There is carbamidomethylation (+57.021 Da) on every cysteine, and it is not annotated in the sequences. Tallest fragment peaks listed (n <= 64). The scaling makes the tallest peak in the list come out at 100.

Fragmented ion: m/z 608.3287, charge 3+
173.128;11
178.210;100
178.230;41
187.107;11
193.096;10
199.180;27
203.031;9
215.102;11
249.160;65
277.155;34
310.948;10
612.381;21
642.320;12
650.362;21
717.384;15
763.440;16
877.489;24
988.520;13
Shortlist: {"YLILDEAQNIK[GG]NFK": "probable"}
PTMs: a diglycine remnant of ubiquitin on K11 | Precursor mass error: +1.0 ppm | Intensity explained: 39% | Backbone bonds with an ion: 4 of 13 | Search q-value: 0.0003 | Protein match: Helicase SRCAP (SRCAP, Q6ZRS2) | Location: 742-755 | Taxon: Homo sapiens | Observed mass: 1821.964 Da | Stretches of unproven order: Y1-L2, I3-Q8, K11-K14
Peak assignments: {"a2": 249.160, "b2": 277.155, "y4": 650.362, "y5": 763.440, "y6": 877.489, "y7-NH3": 988.520}

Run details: Source organism: Homo sapiens. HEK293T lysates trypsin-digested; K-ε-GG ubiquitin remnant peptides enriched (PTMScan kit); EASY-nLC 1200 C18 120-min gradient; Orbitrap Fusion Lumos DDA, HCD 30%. Protein digestion was performed with trypsin. Recorded with HCD fragmentation (instrument: Orbitrap Fusion Lumos).